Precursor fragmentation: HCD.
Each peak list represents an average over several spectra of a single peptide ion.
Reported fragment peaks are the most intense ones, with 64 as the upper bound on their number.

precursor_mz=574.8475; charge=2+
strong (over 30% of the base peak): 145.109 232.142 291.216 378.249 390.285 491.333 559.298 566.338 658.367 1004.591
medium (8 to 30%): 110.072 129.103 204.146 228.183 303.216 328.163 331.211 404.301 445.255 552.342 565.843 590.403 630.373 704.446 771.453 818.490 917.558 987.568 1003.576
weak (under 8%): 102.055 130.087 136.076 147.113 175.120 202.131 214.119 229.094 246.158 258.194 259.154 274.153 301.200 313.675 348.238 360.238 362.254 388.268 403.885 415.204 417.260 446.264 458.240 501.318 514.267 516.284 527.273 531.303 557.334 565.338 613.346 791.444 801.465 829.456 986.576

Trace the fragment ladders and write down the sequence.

The precursor has m/z 574.8475 and charge 2+, which gives a neutral mass of 1147.680 Da.

y series | from C-terminus | start H2O + H+ (19.018):
y1 291.216: +272.198 = K(+144.10)
y2 378.249: +87.033 = S
y3 491.333: +113.084 = L/I
y4 590.403: +99.070 = V
y5 704.446: +114.043 = N
y6 818.490: +114.044 = N
y7 917.558: +99.068 = V
Last y ion to MH+: 231.13 = S with the terminal +144.10

b ions, from the N-terminus, starting at a proton (1.007):
b1 232.142: +231.135 = S with the terminal +144.10
b2 331.211: +99.069 = V
b3 445.255: +114.044 = N
b4 559.298: +114.043 = N
b5 658.367: +99.069 = V
b6 771.453: +113.086 = L/I
Last b ion to whole peptide (MH+, less water): 359.22 = maybe K(+144.10) + S; order not shown

With a calculated mass of 1147.680 Da, (itraq4)-SVNNVISK(itraq4) is the matched peptide. Telling L from I takes more than these masses.

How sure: almost certain, 99%
Marked peaks: 145.109 = cleaved tag, 204.146 = a1, 214.119 = int(VN), 229.094 = int(NN), 232.142 = b1, 291.216 = y1, 303.216 = a2, 328.163 = int(VNN), 331.211 = b2, 360.238 = y2-18, 378.249 = y2, 417.260 = a3, 445.255 = b3, 446.264 = b3+i, 491.333 = y3, 531.303 = a4, 559.298 = b4, 565.843 = precursor-18(2+), 566.338 = precursor-17(2+), 590.403 = y4, 630.373 = a5, 658.367 = b5, 704.446 = y5, 771.453 = b6, 801.465 = y6-17, 818.490 = y6, 917.558 = y7